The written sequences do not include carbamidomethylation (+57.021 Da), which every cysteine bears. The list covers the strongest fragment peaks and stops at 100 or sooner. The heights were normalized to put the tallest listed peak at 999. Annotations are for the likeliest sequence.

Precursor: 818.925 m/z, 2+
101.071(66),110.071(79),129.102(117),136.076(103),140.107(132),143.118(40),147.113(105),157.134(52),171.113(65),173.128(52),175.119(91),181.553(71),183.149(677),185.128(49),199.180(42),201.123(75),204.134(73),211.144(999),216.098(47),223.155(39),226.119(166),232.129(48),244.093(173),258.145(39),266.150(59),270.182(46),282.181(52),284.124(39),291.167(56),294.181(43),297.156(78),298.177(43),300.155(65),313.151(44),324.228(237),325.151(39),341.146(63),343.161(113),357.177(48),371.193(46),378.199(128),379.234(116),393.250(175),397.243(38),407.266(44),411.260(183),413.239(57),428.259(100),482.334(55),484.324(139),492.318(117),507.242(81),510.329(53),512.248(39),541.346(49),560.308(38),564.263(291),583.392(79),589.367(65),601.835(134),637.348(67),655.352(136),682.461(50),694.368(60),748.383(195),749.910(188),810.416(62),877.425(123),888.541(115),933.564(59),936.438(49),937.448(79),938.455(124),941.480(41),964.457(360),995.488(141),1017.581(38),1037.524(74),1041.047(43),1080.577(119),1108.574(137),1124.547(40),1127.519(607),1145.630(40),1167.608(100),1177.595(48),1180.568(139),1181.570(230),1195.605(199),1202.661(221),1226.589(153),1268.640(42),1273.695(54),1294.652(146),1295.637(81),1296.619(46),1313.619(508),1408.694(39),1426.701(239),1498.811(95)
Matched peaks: b2+ (211.144), a2+ (183.149), y10+ (1127.519), y12+ (1313.619), y9+ (964.457), y6+ (564.263), y13+ (1426.701), b3+ (324.228), y7+ (748.383), b4+ (411.260), b4-H2O+ (393.250), y11+ (1226.589), y4+ (378.199), y8+ (877.425), y1-H2O+ (129.102), b5-H2O+ (492.318), y1+ (147.113), Y immonium (136.076), y5+ (507.242), IS internal (201.123), y2+ (204.134), prec-NH3++ (810.416), y3+ (291.167), a5+ (482.334), b5+ (510.329), IS-CO internal (173.128), EK(+56.03)G internal (371.193), y13-H2O+ (1408.694)
Suggested sequence: PLISVYSEK(+56.03)GESSGK (probable, 90%)
Formula: C72H117N17O26
Calculated mass: 1635.8356 Da
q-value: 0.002
Residues whose order the peaks leave open: P1-L2

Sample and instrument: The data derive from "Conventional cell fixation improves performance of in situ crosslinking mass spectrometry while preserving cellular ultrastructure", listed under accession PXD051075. The study's record names Escherichia coli and Homo sapiens. Recorded for this sample: strain: A549; material: cells; treatment: 4% formaldehyde fixation; dose: 1 mM labeling reagent; time: 30 min labeling; medium: Ham's F-12K with 10% FBS. Peptides were generated by digestion with trypsin. Acquisition details: instrument Orbitrap Eclipse, fragmentation HCD.